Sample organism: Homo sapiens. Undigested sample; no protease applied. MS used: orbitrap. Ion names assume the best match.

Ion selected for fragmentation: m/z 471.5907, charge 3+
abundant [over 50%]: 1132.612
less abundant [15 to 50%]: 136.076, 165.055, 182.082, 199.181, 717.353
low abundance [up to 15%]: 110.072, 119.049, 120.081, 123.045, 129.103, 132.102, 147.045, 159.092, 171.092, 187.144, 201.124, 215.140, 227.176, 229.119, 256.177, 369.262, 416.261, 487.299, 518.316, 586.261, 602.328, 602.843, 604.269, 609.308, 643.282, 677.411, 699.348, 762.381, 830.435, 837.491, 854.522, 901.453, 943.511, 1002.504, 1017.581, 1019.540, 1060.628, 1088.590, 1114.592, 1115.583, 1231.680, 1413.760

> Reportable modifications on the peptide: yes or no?
None.

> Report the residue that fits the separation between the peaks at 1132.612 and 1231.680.
The spacing comes out at 99.068. That corresponds to valine (V), residue mass 99.068.

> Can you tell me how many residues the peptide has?
11 residues.

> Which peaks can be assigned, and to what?
182.08 [y1 +Y] | 215.14 [b2 +IT] | 854.52 [b7] | 1017.58 [b8 +Y] | 1132.61 [b9 +D] | 1231.68 [b10 +V] | 837.49 [b7-17] | 1114.59 [b9-18] | 1115.58 [b9-17] | 187.14 [a2] | 256.18 [int(VR)] | 369.26 [int(RIV)] | 136.08 [Y immonium]

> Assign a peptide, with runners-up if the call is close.
ITRIVRDYDVY
Confidence: 99%